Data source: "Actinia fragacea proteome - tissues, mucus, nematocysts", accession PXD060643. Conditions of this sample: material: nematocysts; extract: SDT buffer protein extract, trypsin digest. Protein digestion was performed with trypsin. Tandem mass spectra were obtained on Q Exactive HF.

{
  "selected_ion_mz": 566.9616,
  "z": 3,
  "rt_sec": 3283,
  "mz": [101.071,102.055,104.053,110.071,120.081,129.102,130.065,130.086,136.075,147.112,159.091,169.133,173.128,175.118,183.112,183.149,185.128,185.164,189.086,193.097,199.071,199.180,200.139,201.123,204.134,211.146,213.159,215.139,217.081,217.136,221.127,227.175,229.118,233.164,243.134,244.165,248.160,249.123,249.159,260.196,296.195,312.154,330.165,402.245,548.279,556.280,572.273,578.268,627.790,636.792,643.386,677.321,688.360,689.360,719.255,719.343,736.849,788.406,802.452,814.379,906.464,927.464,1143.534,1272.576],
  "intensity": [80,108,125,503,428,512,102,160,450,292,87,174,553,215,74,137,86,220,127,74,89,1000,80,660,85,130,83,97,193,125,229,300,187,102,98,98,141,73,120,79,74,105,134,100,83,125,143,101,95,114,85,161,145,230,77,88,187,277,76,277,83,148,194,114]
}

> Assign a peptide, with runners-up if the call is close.
LLSLESEIHENWTK 99%

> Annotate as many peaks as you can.
y1: 147.112
y2: 248.160
y4: 548.279
y5: 677.321
y6: 814.379
y7: 927.464
y9: 1143.534
y9++: 572.273
y10: 1272.576
y10++: 636.792
y12++: 736.849
b2: 227.175
y1-H2O: 129.102
y1-NH3: 130.086
y10-H2O++: 627.790
b3-H2O: 296.195
a2: 199.180
int. SLE-H2O: 312.154
int. SLE: 330.165
Imm-E: 102.055
Imm-H: 110.071
Imm-W: 159.091

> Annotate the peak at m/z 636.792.
Ion: y10++. m/z: 636.792. Corresponds to the last 10 residues (ESEIHENWTK), charge 2+.